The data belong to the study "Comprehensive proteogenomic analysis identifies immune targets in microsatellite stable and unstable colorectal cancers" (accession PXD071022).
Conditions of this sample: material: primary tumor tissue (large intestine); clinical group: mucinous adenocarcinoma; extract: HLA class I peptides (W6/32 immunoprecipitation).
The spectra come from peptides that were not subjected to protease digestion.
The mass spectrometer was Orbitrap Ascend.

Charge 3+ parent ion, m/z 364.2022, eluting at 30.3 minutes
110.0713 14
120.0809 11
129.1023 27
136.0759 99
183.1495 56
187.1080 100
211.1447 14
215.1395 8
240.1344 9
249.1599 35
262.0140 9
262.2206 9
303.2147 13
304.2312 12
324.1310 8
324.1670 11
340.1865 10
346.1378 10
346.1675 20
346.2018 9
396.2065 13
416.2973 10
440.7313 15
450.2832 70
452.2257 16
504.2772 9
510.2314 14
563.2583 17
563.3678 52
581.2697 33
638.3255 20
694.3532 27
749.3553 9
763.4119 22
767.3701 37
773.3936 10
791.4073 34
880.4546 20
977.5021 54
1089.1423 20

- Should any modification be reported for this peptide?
  No modifications to list.

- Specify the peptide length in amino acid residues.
  Peptide length = 10 residues.

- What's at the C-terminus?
  Alanine (A)

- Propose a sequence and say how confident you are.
  IPLEKADHPA
Probability correct: 0.99

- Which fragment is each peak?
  {"y(2)": 187.1080, "a(2)": 183.1495, "y(9)": 977.5021, "y(7)": 767.3701, "y(8)": 880.4546, "y(6)": 638.3255, "internal-KADH": 452.2257, "y(8)++": 440.7313, "H immonium": 110.0713, "b(2)": 211.1447, "y(5)": 510.2314, "y(3)": 324.1670, "internal-PLE": 340.1865, "y(7)-H2O": 749.3553, "internal-ADH": 324.1310}

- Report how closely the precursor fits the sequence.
  The error is +2.7 ppm, given a calculated m/z of 364.2012.

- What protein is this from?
  CGG triplet repeat-binding protein 1 (CGGBP1, Q9UFW8), residues 116 to 125.